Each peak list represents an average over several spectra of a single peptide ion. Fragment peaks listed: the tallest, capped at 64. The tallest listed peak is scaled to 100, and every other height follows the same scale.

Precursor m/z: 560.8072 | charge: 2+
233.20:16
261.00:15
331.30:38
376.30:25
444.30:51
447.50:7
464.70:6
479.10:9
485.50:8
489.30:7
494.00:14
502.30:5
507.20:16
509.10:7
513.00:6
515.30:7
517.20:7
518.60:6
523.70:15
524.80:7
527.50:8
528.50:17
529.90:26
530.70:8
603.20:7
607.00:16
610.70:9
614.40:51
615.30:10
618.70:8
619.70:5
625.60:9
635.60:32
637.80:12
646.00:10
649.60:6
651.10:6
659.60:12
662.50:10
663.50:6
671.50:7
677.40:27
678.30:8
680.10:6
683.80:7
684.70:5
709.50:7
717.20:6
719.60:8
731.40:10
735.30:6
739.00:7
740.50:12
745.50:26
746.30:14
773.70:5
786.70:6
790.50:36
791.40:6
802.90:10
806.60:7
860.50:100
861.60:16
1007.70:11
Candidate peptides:
- LFDMGILPSK - 99%
Monoisotopic mass: 1119.5998 Da
Intensity explained: 50%
Bond coverage: 6 of 9
Protein: U3 small nucleolar ribonucleoprotein protein imp3 (imp3, O13835)
Protein positions: 82-91
Order taken from the database: G5-I6, P8-K10
Peak labels:
233.20:16 (a2)
261.00:15 (?)
331.30:38 (y3)
376.30:25 (b3)
444.30:51 (y4)
447.50:7 (?)
464.70:6 (?)
479.10:9 (?)
485.50:8 (?)
489.30:7 (b4-H2O)
494.00:14 (?)
502.30:5 (?)
507.20:16 (b4)
509.10:7 (?)
513.00:6 (?)
515.30:7 (?)
517.20:7 (?)
518.60:6 (?)
523.70:15 (?)
524.80:7 (?)
527.50:8 (?)
528.50:17 (?)
529.90:26 (?)
530.70:8 (?)
603.20:7 (?)
607.00:16 (?)
610.70:9 (?)
614.40:51 (y6)
615.30:10 (y6 13C)
618.70:8 (?)
619.70:5 (?)
625.60:9 (?)
635.60:32 (?)
637.80:12 (?)
646.00:10 (?)
649.60:6 (?)
651.10:6 (?)
659.60:12 (?)
662.50:10 (?)
663.50:6 (?)
671.50:7 (?)
677.40:27 (b6)
678.30:8 (b6 13C)
680.10:6 (?)
683.80:7 (?)
684.70:5 (?)
709.50:7 (?)
717.20:6 (?)
719.60:8 (?)
731.40:10 (?)
735.30:6 (?)
739.00:7 (?)
740.50:12 (?)
745.50:26 (y7)
746.30:14 (?)
773.70:5 (?)
786.70:6 (?)
790.50:36 (b7)
791.40:6 (b7 13C)
802.90:10 (?)
806.60:7 (?)
860.50:100 (y8)
861.60:16 (y8 13C)
1007.70:11 (y9)

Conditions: Source organism: Schizosaccharomyces pombe. Fragmentation was carried out by CID. The fragment scans are low resolution (about ±0.5 m/z).